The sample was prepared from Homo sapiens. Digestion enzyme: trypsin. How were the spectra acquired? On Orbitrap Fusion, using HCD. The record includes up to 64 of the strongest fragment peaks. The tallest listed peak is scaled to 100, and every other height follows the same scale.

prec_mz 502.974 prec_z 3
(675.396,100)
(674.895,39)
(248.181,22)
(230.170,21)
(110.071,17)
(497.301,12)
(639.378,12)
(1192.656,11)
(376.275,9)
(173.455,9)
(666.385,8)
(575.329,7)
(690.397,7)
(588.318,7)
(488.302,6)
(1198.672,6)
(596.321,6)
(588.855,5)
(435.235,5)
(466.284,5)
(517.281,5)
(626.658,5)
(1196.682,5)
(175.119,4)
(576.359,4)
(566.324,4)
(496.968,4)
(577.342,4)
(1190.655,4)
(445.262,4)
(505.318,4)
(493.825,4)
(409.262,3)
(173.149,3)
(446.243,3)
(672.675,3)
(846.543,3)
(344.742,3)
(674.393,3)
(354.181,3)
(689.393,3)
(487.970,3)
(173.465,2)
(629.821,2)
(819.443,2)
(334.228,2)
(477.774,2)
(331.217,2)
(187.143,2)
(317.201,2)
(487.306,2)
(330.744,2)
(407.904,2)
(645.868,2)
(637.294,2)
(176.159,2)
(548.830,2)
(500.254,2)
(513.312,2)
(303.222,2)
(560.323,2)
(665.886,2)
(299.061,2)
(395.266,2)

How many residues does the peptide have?
7 residues long.

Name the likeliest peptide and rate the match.
(+229.16)-TK(+229.16)ENAEK(+229.16)
Est. probability: 0.99
Not ruled out: none

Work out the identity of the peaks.
tag ion = 230.17; a1 = 303.22; b1 = 331.22; b2(2+) = 344.74; y1 = 376.28; b3(2+) = 409.26; b4(2+) = 466.28; y2-H2O = 487.31; prec-H2O(3+) = 496.97; prec-NH3(3+) = 497.30; y2 = 505.32; b6(2+) = 566.32; y3 = 576.36; y6(2+) = 588.86; y4 = 690.40; y5 = 819.44

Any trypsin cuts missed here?
1, located after K2.

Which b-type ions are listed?
b1, b2, b3, b4 and b6.